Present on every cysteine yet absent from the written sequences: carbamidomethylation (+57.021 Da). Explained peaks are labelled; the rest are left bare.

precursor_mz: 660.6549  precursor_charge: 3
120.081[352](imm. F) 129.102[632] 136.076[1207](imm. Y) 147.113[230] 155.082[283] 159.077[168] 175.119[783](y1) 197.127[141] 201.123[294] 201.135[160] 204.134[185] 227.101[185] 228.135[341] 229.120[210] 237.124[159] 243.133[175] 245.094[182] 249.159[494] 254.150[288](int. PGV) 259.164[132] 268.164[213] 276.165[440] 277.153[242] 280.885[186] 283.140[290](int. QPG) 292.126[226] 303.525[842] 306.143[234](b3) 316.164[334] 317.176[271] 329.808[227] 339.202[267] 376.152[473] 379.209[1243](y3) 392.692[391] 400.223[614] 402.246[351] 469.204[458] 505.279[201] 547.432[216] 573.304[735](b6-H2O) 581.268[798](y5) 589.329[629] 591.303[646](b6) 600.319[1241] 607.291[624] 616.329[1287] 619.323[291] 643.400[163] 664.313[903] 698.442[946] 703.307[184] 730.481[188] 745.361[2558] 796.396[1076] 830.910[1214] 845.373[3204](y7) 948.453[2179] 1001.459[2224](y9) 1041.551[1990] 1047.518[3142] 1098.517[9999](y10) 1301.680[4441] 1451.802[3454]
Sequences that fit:
- YAAATLYQPGVTYSDGFR: 90%
Calculated mass: 1978.9425 Da
Precursor mass error: +0.2 ppm
Share of listed intensity explained: 38%
Backbone bonds with an ion: 8 of 17
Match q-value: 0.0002
Protein match: Uncharacterized protein (CHLRE_12g536800v5, A8IVH2)
Organism: Chlamydomonas reinhardtii
Neutral mass: 1978.943 Da
Order not fixed by the main ion series: Y1-A3, A4-L6, Y7-Q8, G10-V11, T12-Y13, S14-D15, G16-F17

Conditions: Sample: Chlamydomonas reinhardtii. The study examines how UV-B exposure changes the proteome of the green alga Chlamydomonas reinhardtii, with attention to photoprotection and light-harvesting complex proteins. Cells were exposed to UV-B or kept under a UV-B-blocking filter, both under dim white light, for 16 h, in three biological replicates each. Sample conditions: material: cells, membrane-enriched pellet; treatment: control (UV-B blocked); time: 16 h; medium: High Salt Medium. Enzyme used for proteolysis: trypsin. For these measurements the instrument was Q Exactive HF.